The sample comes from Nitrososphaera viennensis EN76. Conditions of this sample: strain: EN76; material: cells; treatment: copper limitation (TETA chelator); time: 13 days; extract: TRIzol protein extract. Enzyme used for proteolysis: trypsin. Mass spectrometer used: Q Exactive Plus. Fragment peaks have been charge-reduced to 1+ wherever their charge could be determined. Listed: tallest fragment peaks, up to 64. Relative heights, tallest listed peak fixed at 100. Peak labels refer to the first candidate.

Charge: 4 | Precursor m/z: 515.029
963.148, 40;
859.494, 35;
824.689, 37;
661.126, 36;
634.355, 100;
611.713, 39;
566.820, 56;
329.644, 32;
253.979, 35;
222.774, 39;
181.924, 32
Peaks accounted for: 634.355 [y5]; 566.820 [b10^2+]
Possible sequences:
1) HGRIDILVNNAGYPFDKK | 60%